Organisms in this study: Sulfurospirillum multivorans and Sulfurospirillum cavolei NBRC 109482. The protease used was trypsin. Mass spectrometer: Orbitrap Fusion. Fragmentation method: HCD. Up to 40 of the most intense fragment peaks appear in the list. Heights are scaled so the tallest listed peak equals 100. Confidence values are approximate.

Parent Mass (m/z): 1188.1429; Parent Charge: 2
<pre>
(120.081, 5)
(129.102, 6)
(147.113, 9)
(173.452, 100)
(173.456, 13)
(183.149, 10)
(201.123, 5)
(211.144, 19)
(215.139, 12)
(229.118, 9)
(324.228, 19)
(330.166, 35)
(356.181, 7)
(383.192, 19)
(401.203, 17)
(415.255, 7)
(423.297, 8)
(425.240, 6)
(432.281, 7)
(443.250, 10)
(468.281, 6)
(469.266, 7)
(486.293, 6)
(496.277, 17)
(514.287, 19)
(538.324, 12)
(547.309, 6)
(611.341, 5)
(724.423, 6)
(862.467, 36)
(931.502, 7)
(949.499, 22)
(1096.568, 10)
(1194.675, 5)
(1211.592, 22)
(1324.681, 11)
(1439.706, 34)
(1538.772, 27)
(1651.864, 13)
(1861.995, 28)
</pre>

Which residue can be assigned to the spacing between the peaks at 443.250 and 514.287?
A difference of 71.037 is observed; it matches alanine (A), residue mass 71.037.

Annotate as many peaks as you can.
y1 = 147.113; y4 = 432.281; y5 = 547.309; y8 = 862.467; y9 = 949.499; y10 = 1096.568; y11 = 1211.592; y12 = 1324.681; y13 = 1439.706; y14 = 1538.772; y15 = 1651.864; y17 = 1861.995; y17(2+) = 931.502; b2 = 215.139; b3 = 330.166; b4 = 443.250; b5 = 514.287; b6 = 611.341; b7 = 724.423; y1-H2O = 129.102; y4-NH3 = 415.255; b4-H2O = 425.240; b5-H2O = 496.277; a5 = 486.293; int. PI-CO = 183.149; int. LD-CO = 201.123; int. PI = 211.144; int. LD = 229.118; int. PII = 324.228; int. DALT = 401.203; int. PIIV = 423.297; int. PIIVD = 538.324; imm F = 120.081

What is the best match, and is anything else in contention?
TLDLAPIIVDIDFSPAFDALTK - almost certain

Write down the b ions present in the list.
b2, b3, b4, b5, b6 and b7.